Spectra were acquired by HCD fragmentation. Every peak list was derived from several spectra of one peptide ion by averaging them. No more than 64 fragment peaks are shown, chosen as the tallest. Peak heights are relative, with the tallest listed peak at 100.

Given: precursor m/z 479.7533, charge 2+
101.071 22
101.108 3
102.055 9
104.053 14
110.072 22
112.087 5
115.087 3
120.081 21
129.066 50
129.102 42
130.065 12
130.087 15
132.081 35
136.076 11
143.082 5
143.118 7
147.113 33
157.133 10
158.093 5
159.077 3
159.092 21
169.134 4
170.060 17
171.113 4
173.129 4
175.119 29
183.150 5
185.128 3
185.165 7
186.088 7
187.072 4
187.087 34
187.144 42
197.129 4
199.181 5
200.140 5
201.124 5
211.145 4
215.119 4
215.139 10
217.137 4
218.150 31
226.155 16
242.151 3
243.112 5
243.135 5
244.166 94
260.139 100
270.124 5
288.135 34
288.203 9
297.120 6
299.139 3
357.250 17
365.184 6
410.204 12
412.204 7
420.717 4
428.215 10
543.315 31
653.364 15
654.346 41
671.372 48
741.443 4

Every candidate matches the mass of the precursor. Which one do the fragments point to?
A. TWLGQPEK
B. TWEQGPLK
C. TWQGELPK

Option C, TWQGELPK. The b and y ions that match come to 3 for A, 4 for B and 6 for C.

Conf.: 99%
Identified fragments:
mz,ion
147.113,y1+ +K
244.166,y2+ +P
357.250,y3+ +L
543.315,y5+ +GE
671.372,y6+ +Q
288.135,b2+ +TW
129.102,y1-H2O+
130.087,y1-NH3+
226.155,y2-H2O+
653.364,y6-H2O+
654.346,y6-NH3+
420.717,y7-NH3++
270.124,b2-H2O+
260.139,a2+
158.093,int QG-CO
159.077,int GE-CO
183.150,int LP-CO
186.088,int QG
187.072,int GE
211.145,int LP
215.139,int EL-CO
243.135,int EL
428.215,int QGEL
101.071,imm(Q)
101.108,imm(K)
102.055,imm(E)
159.092,imm(W)